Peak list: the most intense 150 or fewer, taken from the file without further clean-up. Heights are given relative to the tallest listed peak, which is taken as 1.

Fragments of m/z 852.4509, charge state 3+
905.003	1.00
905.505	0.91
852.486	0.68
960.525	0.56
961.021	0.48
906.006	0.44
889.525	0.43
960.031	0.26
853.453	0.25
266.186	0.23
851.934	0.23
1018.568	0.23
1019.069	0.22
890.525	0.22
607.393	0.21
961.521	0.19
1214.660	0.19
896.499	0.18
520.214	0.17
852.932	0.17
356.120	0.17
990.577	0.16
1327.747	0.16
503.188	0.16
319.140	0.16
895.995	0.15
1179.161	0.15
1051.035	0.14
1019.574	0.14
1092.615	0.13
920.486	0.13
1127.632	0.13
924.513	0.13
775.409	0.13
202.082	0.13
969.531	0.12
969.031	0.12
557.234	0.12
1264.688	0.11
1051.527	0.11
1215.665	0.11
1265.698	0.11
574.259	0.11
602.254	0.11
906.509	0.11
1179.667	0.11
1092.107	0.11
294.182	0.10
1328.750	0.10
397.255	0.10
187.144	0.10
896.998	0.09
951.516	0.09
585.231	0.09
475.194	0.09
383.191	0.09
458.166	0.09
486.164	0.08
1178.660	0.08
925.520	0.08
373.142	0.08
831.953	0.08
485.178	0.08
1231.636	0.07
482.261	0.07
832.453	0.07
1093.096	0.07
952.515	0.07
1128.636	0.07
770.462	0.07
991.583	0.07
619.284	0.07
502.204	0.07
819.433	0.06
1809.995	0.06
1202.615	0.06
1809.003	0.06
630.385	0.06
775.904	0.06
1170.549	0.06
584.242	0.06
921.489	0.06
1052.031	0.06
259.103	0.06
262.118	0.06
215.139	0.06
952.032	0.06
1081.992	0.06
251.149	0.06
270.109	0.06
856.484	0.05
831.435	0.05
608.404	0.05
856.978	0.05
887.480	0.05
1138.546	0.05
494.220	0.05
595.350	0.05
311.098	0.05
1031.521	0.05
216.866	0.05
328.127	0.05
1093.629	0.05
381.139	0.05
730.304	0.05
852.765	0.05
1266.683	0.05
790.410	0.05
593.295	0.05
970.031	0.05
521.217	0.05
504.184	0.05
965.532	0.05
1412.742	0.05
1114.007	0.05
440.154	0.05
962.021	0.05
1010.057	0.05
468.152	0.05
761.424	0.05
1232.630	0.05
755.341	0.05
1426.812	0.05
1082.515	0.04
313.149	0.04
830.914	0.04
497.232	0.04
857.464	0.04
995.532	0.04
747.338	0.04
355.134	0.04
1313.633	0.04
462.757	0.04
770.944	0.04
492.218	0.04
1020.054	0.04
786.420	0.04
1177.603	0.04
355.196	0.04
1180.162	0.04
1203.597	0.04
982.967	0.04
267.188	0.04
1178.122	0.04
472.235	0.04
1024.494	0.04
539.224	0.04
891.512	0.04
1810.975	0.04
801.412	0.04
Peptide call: SNGNFVQPGDLVLSHTPGQPLHIK [99%]
Molecular formula: C114H179N33O34
Theoretical neutral mass: 2554.3292 Da
Share of listed intensity explained: 56%
Backbone bonds with an ion: 15 of 23
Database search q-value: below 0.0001
From protein: Filamin A-interacting protein 1-like (Filip1l, Q6P6L0)
Protein positions: 880-903
Protein's organism: Mus musculus
Fragment matches: 397.255 [y3], 607.393 [y5], 889.525 [y8], 990.577 [y9], 1127.632 [y10], 1214.660 [y11], 1327.747 [y12], 1426.812 [y13], 856.484 [y16(2+)], 1809.003 [y17], 905.003 [y17(2+)], 969.031 [y18(2+)], 1018.568 [y19(2+)], 1092.107 [y20(2+)], 202.082 [b2], 259.103 [b3], 520.214 [b5], 619.284 [b6], 747.338 [b7], 895.995 [y17-H2O(2+)], 960.031 [y18-H2O(2+)], 960.525 [y18-NH3(2+)], 1010.057 [y19-NH3(2+)], 355.134 [b4-H2O], 356.120 [b4-NH3], 502.204 [b5-H2O], 503.188 [b5-NH3], 602.254 [b6-NH3], 492.218 [a5], 251.149 [internal-LH], 262.118 [internal-NF], 270.109 [internal-PGD], 319.140 [internal-GNF], 383.191 [internal-PGDL], 482.261 [internal-PGDLV], 521.217 [b5 M+1], 890.525 [y8 M+1], 896.499 [y17-H2O(2+) M+1], 896.998 [y17-H2O(2+) M+2], 905.505 [y17(2+) M+1], 906.006 [y17(2+) M+2], 906.509 [y17(2+) M+3], 961.021 [y18-NH3(2+) M+1], 961.521 [y18-NH3(2+) M+2], 962.021 [y18-NH3(2+) M+3], 969.531 [y18(2+) M+1], 970.031 [y18(2+) M+2], 991.583 [y9 M+1], 1019.069 [y19(2+) M+1], 1019.574 [y19(2+) M+2], 1092.615 [y20(2+) M+1], 1128.636 [y10 M+1], 1215.665 [y11 M+1], 1328.750 [y12 M+1], 1809.995 [y17 M+1]

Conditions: In terms of species, the sample is from Mus musculus. The peptides result from digestion with trypsin. The spectra come from Q Exactive HF-X, and fragmentation was by HCD.